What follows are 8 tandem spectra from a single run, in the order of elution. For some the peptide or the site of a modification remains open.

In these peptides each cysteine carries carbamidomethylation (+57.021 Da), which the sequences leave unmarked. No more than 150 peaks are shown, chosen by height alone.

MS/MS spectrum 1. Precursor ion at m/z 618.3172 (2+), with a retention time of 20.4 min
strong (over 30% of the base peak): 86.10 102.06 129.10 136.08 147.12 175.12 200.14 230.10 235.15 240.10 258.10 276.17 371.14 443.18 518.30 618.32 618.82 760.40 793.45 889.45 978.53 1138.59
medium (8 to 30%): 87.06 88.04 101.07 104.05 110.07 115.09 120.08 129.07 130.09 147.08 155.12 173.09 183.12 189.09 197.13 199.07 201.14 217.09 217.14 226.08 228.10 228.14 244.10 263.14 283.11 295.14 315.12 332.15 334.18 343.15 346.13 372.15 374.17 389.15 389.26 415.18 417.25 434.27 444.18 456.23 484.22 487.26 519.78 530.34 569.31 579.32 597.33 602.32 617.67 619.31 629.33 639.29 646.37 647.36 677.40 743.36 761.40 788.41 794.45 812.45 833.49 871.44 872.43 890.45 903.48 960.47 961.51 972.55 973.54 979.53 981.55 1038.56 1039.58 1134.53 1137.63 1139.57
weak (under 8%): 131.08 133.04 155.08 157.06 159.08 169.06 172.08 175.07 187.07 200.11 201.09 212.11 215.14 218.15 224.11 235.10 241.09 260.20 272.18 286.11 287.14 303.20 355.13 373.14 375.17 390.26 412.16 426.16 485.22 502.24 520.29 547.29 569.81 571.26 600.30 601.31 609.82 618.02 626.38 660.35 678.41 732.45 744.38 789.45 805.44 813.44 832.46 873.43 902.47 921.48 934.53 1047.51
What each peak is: y1 +K at 147.12, y2 +L at 260.20, y4 +SS at 434.27, y5 +Y at 597.33, y7 +PV at 793.45, y9 +GQ at 978.53, b3 +PCG at 315.12, b4 +Q at 443.18, b6 +PV at 639.29, y1-H2O at 129.10, y1-NH3 at 130.09, y5-H2O at 579.32, y9-NH3 at 961.51, a2 at 230.10, a4 at 415.18, immonium L/I at 86.10, immonium Q at 101.07, immonium C(cam) at 133.04, immonium Y at 136.08, b4 isotope at 444.18, y9 isotope at 979.53
Interpretation: PCGQPVYSSLK (high, 99%)
Error: +14.7 ppm; Intensity explained: 23%

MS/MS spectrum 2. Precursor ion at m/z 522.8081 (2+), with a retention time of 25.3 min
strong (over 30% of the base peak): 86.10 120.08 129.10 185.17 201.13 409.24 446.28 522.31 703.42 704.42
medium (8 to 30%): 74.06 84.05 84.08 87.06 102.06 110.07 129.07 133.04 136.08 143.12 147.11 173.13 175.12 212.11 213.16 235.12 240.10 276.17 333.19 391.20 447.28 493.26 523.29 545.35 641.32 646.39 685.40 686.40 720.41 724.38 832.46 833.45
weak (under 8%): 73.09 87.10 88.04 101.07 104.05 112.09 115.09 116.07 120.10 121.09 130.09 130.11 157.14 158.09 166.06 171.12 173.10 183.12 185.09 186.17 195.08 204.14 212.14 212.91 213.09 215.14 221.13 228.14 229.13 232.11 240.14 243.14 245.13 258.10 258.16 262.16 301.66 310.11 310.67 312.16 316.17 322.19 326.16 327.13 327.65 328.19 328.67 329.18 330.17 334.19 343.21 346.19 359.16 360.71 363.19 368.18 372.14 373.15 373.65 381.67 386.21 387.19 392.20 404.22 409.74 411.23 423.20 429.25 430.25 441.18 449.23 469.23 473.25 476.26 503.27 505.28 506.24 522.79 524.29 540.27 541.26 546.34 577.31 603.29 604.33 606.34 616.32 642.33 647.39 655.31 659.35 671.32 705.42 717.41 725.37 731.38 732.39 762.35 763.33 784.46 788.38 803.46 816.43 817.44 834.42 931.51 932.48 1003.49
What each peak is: y1 +K at 147.11, y3 +QE at 404.22, y4 +V at 503.27, y5 +T at 604.33, y6 +L at 717.41, y7 +D at 832.46, y8 +V at 931.51, b2 +IV at 213.16, b3 +D at 328.19, y1-H2O at 129.10, y1-NH3 at 130.09, y3-H2O at 386.21, y3-NH3 at 387.19, y4-H2O++ at 243.14, a2 at 185.17, internal TVQ at 329.18, internal DLT at 330.17, immonium T at 74.06, immonium E-H2O at 84.05, immonium K-NH3 at 84.08, immonium L/I at 86.10, immonium D at 88.04, immonium Q at 101.07, immonium E at 102.06, immonium L/I isotope at 87.10, y1-H2O isotope at 130.11, a2 isotope at 186.17
Interpretation: IVDLTVQEK (fairly high, 95%)
Error: +14.7 ppm; Intensity explained: 27%

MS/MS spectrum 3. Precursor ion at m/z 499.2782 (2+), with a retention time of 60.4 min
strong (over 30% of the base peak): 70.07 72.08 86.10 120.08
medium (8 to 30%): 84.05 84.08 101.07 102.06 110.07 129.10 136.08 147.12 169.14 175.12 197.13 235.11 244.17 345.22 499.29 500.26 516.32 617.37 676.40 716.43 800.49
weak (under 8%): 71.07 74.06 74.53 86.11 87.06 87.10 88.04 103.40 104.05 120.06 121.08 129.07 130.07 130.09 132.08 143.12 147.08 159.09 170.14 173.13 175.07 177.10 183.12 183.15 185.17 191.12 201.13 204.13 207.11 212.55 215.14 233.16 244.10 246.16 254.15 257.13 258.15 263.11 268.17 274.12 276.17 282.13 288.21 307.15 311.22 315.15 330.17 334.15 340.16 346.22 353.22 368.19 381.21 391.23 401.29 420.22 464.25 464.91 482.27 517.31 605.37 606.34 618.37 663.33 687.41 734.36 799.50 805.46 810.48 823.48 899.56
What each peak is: y1 +K at 147.12, y2 +P at 244.17, y3 +F at 391.23, y5 +TL at 605.37, y6 +A at 676.40, y7 +F at 823.48, b2 +SS at 175.07, y1-H2O at 129.10, y1-NH3 at 130.09, y7-H2O at 805.46, a2 at 147.08, immonium P at 70.07, immonium T at 74.06, immonium K-NH3 at 84.08, immonium L/I at 86.10, immonium F at 120.08, immonium P isotope at 71.07, immonium L/I isotope at 87.10, immonium F isotope at 121.08
Interpretation: SSFATLFPK (medium, 75%)

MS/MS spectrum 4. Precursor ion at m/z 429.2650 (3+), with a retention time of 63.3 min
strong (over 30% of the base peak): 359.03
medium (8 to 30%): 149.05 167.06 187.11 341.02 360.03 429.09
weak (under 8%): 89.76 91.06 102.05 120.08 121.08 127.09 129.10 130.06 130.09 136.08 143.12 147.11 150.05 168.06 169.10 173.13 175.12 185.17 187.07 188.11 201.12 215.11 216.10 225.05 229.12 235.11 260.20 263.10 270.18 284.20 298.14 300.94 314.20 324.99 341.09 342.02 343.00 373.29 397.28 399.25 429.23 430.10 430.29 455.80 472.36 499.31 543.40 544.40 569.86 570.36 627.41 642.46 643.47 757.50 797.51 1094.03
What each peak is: nothing assigned
Interpretation: not identified

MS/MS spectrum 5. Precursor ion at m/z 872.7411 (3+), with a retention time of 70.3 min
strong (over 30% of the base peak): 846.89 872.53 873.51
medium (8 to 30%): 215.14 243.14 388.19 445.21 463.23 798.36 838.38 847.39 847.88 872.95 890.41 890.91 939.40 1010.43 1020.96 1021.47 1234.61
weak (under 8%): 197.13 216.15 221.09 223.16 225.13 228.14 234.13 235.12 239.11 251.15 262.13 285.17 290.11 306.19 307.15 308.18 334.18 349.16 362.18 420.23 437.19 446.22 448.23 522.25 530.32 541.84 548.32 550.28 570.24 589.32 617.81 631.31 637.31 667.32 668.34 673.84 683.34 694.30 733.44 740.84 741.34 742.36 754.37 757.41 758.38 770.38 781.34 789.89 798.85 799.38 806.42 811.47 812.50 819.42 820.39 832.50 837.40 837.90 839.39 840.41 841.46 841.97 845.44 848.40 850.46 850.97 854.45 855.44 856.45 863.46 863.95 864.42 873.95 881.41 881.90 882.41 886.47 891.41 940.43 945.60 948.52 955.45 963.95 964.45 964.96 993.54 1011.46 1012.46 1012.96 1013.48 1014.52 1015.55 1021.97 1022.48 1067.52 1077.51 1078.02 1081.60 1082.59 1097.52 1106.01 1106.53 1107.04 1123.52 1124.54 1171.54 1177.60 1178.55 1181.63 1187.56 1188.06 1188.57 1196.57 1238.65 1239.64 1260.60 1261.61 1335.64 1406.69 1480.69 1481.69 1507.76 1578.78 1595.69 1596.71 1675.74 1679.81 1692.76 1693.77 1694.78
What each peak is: y2 +CK at 307.15, y4 +NT at 522.25, y6 +GD at 694.30, y9 +TGS at 939.40, y10 +A at 1010.43, y11 +I at 1123.52, y12 +H at 1260.60, y14 +GY at 1480.69, y14++ at 740.84, y15 +N(deam) at 1595.69, y15++ at 798.36, y16 +P at 1692.76, y16++ at 846.89, y17++ +S at 890.41, y18++ +F at 963.95, y19++ +N at 1020.96, y20++ +I at 1077.51, y21++ +G at 1106.01, y22++ +Y at 1187.56, b2 +EI at 243.14, b4 +YG at 463.23, b15++ at 839.39, y16-NH3 at 1675.74, y16-NH3++ at 838.38, y17-NH3++ at 881.90, y22-H2O++ at 1178.55, b2-H2O at 225.13, b3-H2O at 388.19, b4-H2O at 445.21, b7-H2O at 819.42, b7-NH3 at 820.39, b16-NH3++ at 881.41, a2 at 215.14, internal IYG at 334.18, internal PN(deam)GYH at 570.24, a2 isotope at 216.15, y14++ isotope at 741.34, y16++ isotope at 847.39, y17++ isotope at 890.91, y17++ 2nd isotope at 891.41, y18++ isotope at 964.45, y18++ 2nd isotope at 964.96, y19++ isotope at 1021.47, y19++ 2nd isotope at 1021.97, y20++ isotope at 1078.02, y22++ isotope at 1188.06, y22++ 2nd isotope at 1188.57, y12 isotope at 1261.61, y14 isotope at 1481.69, y15 isotope at 1596.71, y16 isotope at 1693.77, y16 2nd isotope at 1694.78
Interpretation: EIYGINFSPN(deam)GYHIATGSGDNTCK (fairly high, 90%)
Error: +15.9 ppm; Intensity explained: 42%

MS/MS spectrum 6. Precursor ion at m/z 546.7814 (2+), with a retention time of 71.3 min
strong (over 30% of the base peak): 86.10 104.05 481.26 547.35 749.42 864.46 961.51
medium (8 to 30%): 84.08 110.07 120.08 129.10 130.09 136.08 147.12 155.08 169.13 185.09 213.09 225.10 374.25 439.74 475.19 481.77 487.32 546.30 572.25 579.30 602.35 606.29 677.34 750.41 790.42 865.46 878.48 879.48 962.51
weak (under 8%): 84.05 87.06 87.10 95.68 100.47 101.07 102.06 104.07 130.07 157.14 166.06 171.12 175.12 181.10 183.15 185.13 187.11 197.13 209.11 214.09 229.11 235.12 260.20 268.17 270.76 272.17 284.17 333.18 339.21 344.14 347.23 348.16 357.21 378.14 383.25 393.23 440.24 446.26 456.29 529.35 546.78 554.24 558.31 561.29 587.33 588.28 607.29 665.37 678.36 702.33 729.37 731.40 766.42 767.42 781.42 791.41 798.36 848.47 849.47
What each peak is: y1 +K at 147.12, y2 +L at 260.20, y3 +N at 374.25, y4 +L at 487.32, y5 +D at 602.35, y6 +F at 749.42, y7 +D at 864.46, y8 +P at 961.51, y8++ at 481.26, y1-H2O at 129.10, y1-NH3 at 130.09, y3-NH3 at 357.21, y6-H2O at 731.40, prec++ at 546.78, internal PD-CO at 185.09, internal PD at 213.09, immonium K-NH3 at 84.08, immonium L/I at 86.10, immonium N at 87.06, immonium M at 104.05, immonium F at 120.08, immonium L/I isotope at 87.10, y6 isotope at 750.41, y7 isotope at 865.46, y8 isotope at 962.51
Interpretation: MPDFDLNLK (high, 99%)
Error: +14.7 ppm; Intensity explained: 54%

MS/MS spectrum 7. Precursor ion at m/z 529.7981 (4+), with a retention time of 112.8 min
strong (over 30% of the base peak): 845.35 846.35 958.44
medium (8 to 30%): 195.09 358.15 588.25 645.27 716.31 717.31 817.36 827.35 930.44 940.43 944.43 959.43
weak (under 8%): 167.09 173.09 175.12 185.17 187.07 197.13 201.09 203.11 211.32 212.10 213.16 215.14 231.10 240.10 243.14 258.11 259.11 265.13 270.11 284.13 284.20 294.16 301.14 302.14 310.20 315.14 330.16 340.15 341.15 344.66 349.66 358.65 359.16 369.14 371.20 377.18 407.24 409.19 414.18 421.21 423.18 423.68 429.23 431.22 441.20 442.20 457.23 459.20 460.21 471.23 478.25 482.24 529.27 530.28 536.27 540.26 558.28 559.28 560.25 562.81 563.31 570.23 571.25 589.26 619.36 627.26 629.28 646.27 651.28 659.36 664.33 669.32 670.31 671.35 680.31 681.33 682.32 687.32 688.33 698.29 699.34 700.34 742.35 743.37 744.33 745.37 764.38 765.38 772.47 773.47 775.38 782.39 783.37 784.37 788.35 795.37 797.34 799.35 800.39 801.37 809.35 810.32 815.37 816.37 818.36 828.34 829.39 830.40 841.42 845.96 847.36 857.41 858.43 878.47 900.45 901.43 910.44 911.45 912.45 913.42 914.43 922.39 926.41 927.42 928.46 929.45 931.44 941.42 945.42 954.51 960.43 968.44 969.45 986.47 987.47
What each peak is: y1 +R at 175.12, y3 +SD at 377.18, y5 +HD at 629.28, y5++ at 315.14, y6 +L at 742.35, y7 +V at 841.42, y7++ at 421.21, y8 +L at 954.51, y10++ +GL at 562.81, y11++ +L at 619.36, b2 +VP at 197.13, b8 at 878.47, y10++ isotope at 563.31
Interpretation: VPLHSLACLGLLVLHDSDR via the M+1 peak (low, 60%)

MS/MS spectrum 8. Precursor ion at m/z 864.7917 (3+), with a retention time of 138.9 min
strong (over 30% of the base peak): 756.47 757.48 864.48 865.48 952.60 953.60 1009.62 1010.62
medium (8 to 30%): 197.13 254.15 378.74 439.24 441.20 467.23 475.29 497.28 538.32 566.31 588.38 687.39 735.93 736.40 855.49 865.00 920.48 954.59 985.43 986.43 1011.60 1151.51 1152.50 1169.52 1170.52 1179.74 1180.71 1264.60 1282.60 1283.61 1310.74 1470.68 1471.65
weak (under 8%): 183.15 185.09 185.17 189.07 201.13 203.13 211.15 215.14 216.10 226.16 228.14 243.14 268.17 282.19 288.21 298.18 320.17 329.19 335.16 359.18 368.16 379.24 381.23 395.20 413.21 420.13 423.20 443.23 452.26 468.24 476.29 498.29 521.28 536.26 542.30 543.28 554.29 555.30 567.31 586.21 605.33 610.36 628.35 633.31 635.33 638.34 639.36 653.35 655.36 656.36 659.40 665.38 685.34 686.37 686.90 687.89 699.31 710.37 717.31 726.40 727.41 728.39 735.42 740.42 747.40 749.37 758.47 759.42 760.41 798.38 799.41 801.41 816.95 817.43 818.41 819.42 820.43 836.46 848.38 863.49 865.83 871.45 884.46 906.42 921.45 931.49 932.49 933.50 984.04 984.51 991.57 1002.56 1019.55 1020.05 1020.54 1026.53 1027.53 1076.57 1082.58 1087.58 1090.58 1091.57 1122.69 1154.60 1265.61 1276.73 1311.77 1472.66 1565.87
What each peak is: y5 at 475.29, y6 +I at 588.38, y8 +PA at 756.47, y8++ at 378.74, y10 +PV at 952.60, y11 +G at 1009.62, y12 +I at 1122.69, y13 +G at 1179.74, y14 +M at 1310.74, b3 +VGY at 320.17, b4 +F at 467.23, b5 +V at 566.31, b6 +S at 653.35, b7 +G at 710.37, b9 +CD at 985.43, b11 +PS at 1169.52, b12 +I at 1282.60, b14 +MG at 1470.68, y19-NH3++ at 933.50, b6-H2O at 635.33, b11-H2O at 1151.51, b12-H2O at 1264.60, a4 at 439.24, internal GIG at 228.14, internal GPV at 254.15, internal IGP at 268.17, internal PAI at 282.19, internal PSI at 298.18, internal MGIG at 359.18, internal GYF at 368.16, internal DPSI at 413.21, internal SGCD at 420.13, internal PAISGA at 497.28, y8++ isotope at 379.24, y5 isotope at 476.29, y8 isotope at 757.48, y10 isotope at 953.60, b9 isotope at 986.43, y11 isotope at 1010.62, b11-H2O isotope at 1152.50, b11 isotope at 1170.52, b12 isotope at 1283.61
Interpretation: VGYFVSGCDPSIMGIGPVPAISGALK (fairly high, 90%)
Error: +15.6 ppm; Intensity explained: 49%

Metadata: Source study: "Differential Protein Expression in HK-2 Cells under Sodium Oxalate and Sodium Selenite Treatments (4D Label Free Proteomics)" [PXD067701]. The sample was sourced from Homo sapiens. Sample conditions: strain: HK-2; material: cells; treatment: sodium oxalate. The digesting enzyme was trypsin. How were the spectra acquired? On Q Exactive, using HCD.